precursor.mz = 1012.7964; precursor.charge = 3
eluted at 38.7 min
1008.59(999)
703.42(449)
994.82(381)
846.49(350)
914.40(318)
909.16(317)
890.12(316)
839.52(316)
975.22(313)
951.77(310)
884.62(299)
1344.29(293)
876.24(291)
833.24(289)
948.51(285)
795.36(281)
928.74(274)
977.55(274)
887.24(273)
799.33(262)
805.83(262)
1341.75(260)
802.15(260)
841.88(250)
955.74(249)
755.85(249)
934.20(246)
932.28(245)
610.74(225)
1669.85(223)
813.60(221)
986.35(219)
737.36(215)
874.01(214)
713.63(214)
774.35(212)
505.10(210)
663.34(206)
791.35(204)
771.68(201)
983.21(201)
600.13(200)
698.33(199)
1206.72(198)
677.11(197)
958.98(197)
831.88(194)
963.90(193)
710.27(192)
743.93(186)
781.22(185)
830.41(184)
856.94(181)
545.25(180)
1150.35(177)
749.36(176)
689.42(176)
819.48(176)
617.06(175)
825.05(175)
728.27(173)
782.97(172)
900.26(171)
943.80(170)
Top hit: MVNEDGEVVFM(ox)VTDISMDPHAGEIATGR
Confidence in the match: 0.60
Other possibilities: M(ox)VNEDGEVVFMVTDISMDPHAGEIATGR 0.20; MVNEDGEVVFMVTDISM(ox)DPHAGEIATGR 0.10
The fragments leave the site open.
Neutral mass: 3035.367 Da
Identified fragments for the first candidate:
505.10	y10 2+
703.42	y7
728.27	y14 2+
774.35	y8
782.97	b14-H2O 2+
839.52	b15-H2O 2+
948.51	b17-H2O 2+
958.98	y18 2+
1008.59	y10
1341.75	y13

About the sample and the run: Protease used: trypsin. These spectra were measured on Orbitrap Fusion Lumos. Fragment tolerance: 0.5 m/z.